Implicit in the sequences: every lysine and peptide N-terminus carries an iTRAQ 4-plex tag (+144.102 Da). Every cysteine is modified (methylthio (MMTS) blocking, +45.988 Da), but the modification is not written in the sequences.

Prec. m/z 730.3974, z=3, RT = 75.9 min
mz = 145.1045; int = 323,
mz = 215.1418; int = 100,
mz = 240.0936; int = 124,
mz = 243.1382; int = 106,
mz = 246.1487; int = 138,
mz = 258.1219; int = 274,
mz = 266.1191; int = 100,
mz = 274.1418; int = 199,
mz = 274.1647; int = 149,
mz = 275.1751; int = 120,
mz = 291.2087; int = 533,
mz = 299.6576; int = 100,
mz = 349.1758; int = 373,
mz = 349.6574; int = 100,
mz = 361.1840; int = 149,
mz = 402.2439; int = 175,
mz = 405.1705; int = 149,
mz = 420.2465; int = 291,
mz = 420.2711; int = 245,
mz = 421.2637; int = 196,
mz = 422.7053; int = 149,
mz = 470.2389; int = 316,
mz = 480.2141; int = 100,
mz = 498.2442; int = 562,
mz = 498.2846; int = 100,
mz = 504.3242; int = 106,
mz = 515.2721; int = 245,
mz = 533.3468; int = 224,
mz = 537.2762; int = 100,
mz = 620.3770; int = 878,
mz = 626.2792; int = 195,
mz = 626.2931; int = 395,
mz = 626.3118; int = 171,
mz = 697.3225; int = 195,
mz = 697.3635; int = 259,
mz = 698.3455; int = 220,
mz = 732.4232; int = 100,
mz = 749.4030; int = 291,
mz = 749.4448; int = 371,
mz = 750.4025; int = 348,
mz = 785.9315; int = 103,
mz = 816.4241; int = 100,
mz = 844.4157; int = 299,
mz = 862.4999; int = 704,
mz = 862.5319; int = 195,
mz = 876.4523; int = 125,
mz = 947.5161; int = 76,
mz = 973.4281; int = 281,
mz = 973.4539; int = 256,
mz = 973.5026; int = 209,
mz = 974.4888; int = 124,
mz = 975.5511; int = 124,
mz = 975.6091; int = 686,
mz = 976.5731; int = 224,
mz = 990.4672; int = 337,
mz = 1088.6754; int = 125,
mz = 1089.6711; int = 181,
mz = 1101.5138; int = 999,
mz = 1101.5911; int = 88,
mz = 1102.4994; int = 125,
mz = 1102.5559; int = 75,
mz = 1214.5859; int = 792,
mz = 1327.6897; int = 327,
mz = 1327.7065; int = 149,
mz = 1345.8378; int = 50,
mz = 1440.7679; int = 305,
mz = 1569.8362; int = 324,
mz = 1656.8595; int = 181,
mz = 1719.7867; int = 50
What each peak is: 533.3468 [y3 +LEK], 620.3770 [y4 +S], 749.4030 [y5 +E], 862.4999 [y6 +I], 1088.6754 [y8 +IL], 361.1840 [b2 +ES], 498.2442 [b3 +H], 626.2931 [b4 +Q], 349.1758 [b5^2 +A], 844.4157 [b6 +F], 422.7053 [b6^2], 973.4539 [b7 +E], 1101.5138 [b8 +Q], 1214.5859 [b9 +I], 1327.6897 [b10 +L], 1440.7679 [b11 +I], 1569.8362 [b12 +E], 1656.8595 [b13 +S], 402.2439 [y2-H2O], 876.4523 [b14-H2O^2], 470.2389 [a3]
Best hit: ESHQAFEQILIESLEK [0.98]
PTMs: only the fixed ones | Monoisotopic mass: 2188.1619 Da | Intensity explained: 47% | Order not fixed by the main ion series: E1-S2, L14-K16

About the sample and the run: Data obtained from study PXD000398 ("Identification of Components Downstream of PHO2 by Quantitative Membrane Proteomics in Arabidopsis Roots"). The origin of the sample is Arabidopsis thaliana. Sample conditions: material: root; fraction: SCX fraction 48. Proteolysis: trypsin. MS used: TripleTOF 5600.